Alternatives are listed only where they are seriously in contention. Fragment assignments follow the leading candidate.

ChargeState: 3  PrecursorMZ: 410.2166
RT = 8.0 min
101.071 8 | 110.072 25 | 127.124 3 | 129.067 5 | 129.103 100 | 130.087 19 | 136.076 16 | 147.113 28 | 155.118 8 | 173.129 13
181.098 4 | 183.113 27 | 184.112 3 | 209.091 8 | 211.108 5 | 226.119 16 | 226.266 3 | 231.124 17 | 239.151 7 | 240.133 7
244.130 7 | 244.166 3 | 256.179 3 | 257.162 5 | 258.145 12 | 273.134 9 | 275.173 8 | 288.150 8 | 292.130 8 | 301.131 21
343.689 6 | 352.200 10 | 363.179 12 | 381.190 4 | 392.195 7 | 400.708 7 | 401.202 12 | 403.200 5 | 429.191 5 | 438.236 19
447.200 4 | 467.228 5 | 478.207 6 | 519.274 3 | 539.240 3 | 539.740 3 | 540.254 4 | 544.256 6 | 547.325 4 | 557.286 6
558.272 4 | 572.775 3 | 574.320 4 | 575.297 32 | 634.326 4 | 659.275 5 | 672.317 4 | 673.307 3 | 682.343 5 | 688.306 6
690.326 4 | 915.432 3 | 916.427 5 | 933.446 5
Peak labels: Imm-Q = 101.071; Imm-H = 110.072; y1-H2O = 129.103; y1-NH3 = 130.087; Imm-Y = 136.076; y1 = 147.113; y3-NH3^2+ = 211.108; y2-H2O = 257.162; y2-NH3 = 258.145; y2 = 275.173; y4^2+ = 288.150; y5-NH3^2+ = 343.689; y5^2+ = 352.200; internal-DKH = 381.190; y6-H2O^2+ = 400.708; y6-NH3^2+ = 401.202; internal-HYQ = 429.191; y3 = 438.236; y7^2+ = 467.228; internal-DKHY = 544.256; y4-H2O = 557.286; y9^2+ = 558.272; y4 = 575.297; y7-H2O = 915.432; y7-NH3 = 916.427; y7 = 933.446
Candidate: IT[Dehydrated]VDDKHYQK, probability 0.80; ITVDD[Dehydrated]KHYQK, probability 0.05
Protein match: Alpha-S2-casein (CSN1S2, P02663)
Observed mass: 1227.628 Da

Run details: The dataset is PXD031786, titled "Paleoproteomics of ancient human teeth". The sample material stems from Homo sapiens. Proteins briefly migrated on SDS-PAGE, excised as a single band, cysteines alkylated, trypsin digested; label-free shotgun LC-MS/MS on an Orbitrap Exploris 480. Recorded for this sample: material: ancient tooth. The proteins had been digested by trypsin. Analysis was carried out on Orbitrap Exploris 480.